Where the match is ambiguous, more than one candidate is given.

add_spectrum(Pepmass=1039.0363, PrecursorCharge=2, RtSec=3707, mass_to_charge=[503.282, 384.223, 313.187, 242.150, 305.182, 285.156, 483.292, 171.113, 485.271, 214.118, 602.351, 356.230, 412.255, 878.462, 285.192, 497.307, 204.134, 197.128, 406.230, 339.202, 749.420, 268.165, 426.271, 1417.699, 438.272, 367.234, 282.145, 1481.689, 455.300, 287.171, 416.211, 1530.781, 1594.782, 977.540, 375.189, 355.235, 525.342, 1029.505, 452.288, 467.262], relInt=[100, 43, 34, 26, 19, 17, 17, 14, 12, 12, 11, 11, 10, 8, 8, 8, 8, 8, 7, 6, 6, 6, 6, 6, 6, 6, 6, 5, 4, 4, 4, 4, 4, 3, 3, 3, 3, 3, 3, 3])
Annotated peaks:
m/z 503.282: y5
m/z 384.223: b5
m/z 313.187: b4
m/z 242.150: b3
m/z 305.182: y3
m/z 483.292: b6
m/z 171.113: b2
m/z 485.271: y5-H2O
m/z 214.118: internal AAA
m/z 602.351: y6
m/z 356.230: a5
m/z 878.462: y8
m/z 285.192: a4
m/z 204.134: y2
m/z 197.128: internal VP
m/z 406.230: y4
m/z 749.420: y7
m/z 1417.699: y14-CH4SO
m/z 1481.689: y14
m/z 455.300: a6
m/z 287.171: y3-H2O
m/z 1530.781: y15-CH4SO
m/z 1594.782: y15
m/z 355.235: internal AAVL
m/z 1029.505: b11
Peptide candidates:
1. AVAAAVLGDNM(ox)AVEFVPTTGK (very high, 99%)
PTMs: oxidation on M11
Elemental formula: C91H149N23O30S
Precursor mass error: +0.9 ppm
Share of listed intensity explained: 81%
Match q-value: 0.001
Observed mass: 2076.058 Da
Order taken from the database: A1-V2, G8-M11, A12-V13, G20-K21

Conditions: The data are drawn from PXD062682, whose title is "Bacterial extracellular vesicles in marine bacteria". Experimental condition: organism: marine metagenome; setting: surface seawater, about 6 m depth, South Pacific Ocean. The sample was digested using trypsin. The instrument was Q Exactive HF, and the fragmentation method was HCD.